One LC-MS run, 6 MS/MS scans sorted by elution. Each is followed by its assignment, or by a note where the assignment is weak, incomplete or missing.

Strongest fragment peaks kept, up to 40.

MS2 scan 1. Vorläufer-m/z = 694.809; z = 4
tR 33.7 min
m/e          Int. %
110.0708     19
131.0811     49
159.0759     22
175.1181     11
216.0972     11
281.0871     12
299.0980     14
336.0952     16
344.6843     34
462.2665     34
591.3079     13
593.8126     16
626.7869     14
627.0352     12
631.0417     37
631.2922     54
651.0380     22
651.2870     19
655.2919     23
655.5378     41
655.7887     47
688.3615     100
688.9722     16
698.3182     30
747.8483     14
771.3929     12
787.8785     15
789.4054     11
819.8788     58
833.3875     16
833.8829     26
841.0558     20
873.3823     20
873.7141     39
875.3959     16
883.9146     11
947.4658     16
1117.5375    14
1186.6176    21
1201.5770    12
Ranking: {"SAPASPNHAGVLS(ph)AHSS(ph)GAQTPESLSR": "30%", "SAPASPNHAGVLS(ph)AHS(ph)SGAQTPESLSR": "25%", "SAPASPNHAGVLS(ph)AHSSGAQT(ph)PESLSR": "5%", "none of these": "40%"}
Positional isomers that this scan does not fully resolve.
Peaks accounted for, taking the likeliest candidate:
110.0708  H immonium
131.0811  a2
159.0759  b2
175.1181  y1
344.6843  y6^2+
462.2665  y4
591.3079  y5
655.2919  y25^4+
655.5378  y25^4+ M+1
655.7887  y25^4+ M+2
688.3615  y6
771.3929  y7-18
789.4054  y7
833.3875  b9
873.3823  y25^3+
873.7141  y25^3+ M+1
1201.5770  y12-98

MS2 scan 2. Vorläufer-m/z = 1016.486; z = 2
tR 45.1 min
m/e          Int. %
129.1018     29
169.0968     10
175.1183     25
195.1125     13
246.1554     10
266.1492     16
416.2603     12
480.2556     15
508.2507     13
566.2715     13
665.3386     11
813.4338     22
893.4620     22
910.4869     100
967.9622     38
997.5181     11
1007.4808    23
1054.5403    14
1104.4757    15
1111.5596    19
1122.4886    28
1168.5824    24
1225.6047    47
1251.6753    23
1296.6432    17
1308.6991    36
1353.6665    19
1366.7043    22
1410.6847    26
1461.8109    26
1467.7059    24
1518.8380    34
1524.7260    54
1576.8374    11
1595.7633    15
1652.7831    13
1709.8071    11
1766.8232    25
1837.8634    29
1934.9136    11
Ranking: {"PPAGGGAGGGGAGGGGSPPGGWAVAR": "99%"}
Peaks accounted for:
169.0968  PA internal
175.1183  y1
195.1125  b2
246.1554  y2
266.1492  b3
416.2603  y4
480.2556  a7
508.2507  b7
566.2715  PPGGWA internal
813.4338  y8
893.4620  y9-17
910.4869  y9
967.9622  y25^2+
997.5181  y10
1007.4808  parent-18^2+
1054.5403  y11
1104.4757  b17-18
1111.5596  y12
1122.4886  b17
1168.5824  y13
1225.6047  y14
1296.6432  y15
1353.6665  y16
1410.6847  y17
1467.7059  y18
1524.7260  y19
1595.7633  y20
1652.7831  y21
1709.8071  y22
1766.8232  y23
1837.8634  y24
1934.9136  y25

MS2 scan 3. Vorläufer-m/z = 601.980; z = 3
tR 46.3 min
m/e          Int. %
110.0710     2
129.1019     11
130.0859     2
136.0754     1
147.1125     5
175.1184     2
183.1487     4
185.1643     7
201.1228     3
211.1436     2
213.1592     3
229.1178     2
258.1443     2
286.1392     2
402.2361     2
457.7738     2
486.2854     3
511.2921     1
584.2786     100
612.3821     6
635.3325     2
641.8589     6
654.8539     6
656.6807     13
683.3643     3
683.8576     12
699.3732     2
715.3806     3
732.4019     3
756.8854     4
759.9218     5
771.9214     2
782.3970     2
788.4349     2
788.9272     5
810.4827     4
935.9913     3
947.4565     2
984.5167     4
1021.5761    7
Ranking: {"YKDDPVDLRLD(cam)IER": "15%", "YKDDPVD(cam)LRLDIER": "10%", "YKDDPVDLRLDIE(cam)R": "10%", "none of these": "65%"}
Positional isomers that this scan does not fully resolve.
Peaks accounted for, taking the likeliest candidate:
136.0754  Y immonium
175.1184  y1
486.2854  y7^2+
641.8589  y10^2+
699.3732  y11^2+
756.8854  y12^2+

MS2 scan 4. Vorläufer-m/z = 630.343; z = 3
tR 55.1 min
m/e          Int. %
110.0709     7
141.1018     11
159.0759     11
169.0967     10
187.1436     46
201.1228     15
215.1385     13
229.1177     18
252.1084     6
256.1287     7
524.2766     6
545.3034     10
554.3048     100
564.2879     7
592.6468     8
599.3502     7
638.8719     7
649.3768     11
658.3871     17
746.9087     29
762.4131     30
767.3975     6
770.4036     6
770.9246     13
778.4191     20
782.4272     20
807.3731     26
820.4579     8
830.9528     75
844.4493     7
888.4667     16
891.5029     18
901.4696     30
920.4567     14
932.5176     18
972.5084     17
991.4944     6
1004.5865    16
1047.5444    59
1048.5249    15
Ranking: {"IDPASESK(cam)LIEQAFRK": "60%", "IDPASE(cam)SKLIEQAFRK": "10%", "none of these": "30%"}
Positional isomers that this scan does not fully resolve.
Peaks accounted for, taking the likeliest candidate:
201.1228  a2
229.1177  b2
256.1287  PAS internal
554.3048  y14^3+
592.6468  y15^3+
638.8719  y10^2+
649.3768  y5
746.9087  y12^2+
778.4191  y6
782.4272  y13^2+
830.9528  y14^2+
888.4667  y15^2+
891.5029  y7
1004.5865  y8

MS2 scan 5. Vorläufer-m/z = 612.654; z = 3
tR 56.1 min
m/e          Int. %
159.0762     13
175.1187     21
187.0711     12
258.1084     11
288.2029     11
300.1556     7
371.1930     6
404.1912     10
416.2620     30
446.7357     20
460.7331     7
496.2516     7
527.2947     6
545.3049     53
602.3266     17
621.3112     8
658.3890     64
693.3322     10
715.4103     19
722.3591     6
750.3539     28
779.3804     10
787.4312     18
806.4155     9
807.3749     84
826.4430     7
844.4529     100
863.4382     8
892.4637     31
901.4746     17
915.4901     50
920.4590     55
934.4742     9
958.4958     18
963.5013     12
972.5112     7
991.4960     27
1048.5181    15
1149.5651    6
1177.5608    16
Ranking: {"(cam)-IAEGGAAHRAGTLQVGDR": "25%", "IAE(cam)GGAAHRAGTLQVGDR": "5%", "none of these": "70%"}
Positional isomers that this scan does not fully resolve.
Peaks accounted for, taking the likeliest candidate:
175.1187  y1
371.1930  b3
460.7331  b9^2+
496.2516  b10^2+
892.4637  a9
920.4590  b9
963.5013  a10
991.4960  b10
1048.5181  b11
1149.5651  b12

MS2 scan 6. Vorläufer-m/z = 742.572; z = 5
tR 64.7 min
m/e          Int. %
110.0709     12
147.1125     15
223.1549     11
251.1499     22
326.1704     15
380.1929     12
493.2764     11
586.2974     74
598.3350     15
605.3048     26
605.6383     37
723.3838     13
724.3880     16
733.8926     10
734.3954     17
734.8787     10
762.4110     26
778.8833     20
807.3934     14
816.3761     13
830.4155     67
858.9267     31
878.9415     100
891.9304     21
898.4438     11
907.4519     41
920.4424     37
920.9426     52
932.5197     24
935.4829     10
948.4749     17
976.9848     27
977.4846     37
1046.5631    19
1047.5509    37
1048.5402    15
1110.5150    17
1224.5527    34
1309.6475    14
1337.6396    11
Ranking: unassigned

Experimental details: The sample was sourced from Homo sapiens. Recorded for this sample: material: immunoprecipitated FOXK2 protein; extract: FOXK2 immunoprecipitation, S-Trap digest. Proteolytic enzyme: trypsin. These are HCD spectra acquired on Orbitrap Fusion Lumos.